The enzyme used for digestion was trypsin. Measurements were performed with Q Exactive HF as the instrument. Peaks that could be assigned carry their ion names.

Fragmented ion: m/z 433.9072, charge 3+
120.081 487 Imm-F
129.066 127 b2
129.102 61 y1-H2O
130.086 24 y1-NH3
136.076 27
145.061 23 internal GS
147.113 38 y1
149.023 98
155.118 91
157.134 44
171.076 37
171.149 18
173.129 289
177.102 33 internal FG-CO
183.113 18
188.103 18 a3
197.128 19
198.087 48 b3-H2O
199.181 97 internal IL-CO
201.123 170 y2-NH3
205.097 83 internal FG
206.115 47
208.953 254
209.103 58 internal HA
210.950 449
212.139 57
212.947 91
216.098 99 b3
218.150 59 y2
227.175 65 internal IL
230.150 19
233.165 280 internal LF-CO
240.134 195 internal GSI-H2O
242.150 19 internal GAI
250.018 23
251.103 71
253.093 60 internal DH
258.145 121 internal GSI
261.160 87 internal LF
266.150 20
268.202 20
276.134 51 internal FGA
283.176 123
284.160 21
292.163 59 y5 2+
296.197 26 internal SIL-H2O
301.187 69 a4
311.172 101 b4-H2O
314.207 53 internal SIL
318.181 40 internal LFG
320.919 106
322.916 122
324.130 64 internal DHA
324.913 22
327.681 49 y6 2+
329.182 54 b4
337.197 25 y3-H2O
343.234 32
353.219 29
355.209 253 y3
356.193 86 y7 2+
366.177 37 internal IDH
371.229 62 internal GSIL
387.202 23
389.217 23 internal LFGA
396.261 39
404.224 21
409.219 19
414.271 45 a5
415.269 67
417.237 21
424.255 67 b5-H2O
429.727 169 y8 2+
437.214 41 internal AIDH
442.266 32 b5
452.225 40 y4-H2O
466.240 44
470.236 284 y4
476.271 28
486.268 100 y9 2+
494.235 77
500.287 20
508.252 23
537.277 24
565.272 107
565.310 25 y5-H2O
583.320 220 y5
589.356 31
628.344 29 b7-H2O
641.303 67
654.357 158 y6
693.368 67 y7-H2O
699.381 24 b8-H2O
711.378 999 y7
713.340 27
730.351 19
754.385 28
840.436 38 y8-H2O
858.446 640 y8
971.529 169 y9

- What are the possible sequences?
  AGSILFGAIDHAK
Estimated confidence: 99%

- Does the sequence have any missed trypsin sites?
  None were missed.

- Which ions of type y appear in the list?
  y1, y2, y3, y4, y5, y6, y7, y8 and y9.